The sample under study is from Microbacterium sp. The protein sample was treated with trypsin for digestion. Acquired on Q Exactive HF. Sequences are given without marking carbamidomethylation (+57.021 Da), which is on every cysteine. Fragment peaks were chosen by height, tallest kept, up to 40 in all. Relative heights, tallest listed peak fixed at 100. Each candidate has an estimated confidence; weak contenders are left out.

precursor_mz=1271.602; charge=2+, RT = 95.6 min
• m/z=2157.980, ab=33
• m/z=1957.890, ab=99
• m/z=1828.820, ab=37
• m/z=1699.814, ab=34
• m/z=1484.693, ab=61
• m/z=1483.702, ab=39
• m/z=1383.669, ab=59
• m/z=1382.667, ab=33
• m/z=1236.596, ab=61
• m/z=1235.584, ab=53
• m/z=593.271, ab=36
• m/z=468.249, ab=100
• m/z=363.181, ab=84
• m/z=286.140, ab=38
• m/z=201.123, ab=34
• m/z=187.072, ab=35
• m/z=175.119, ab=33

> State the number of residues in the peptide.
Residue count: 23.

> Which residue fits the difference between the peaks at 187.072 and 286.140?
Difference 99.068, in line with valine (V) (residue mass 99.068).

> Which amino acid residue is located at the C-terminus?
Arginine, written R.

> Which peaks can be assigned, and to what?
y1 175.119 | b2 187.072 | int VT 201.123 | b3 286.140 | y3 363.181 | b5-H2O 468.249 | y5 593.271 | y11 1235.584 | y11 isotope 1236.596 | y12 1382.667 | y13 1483.702 | y13 isotope 1484.693 | y15 1699.814 | y16 1828.820 | y17 1957.890 | y19 2157.980

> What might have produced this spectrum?
EGVVTVEESQ(deam)TFGTELELTEGMR
How sure: 90%

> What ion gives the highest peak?
Identity of m/z 468.249: b5-H2O - the first 5 residues (EGVVT), charge 1+ after loss of water.

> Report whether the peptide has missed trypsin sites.
It has none.

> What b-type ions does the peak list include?
b2 and b3.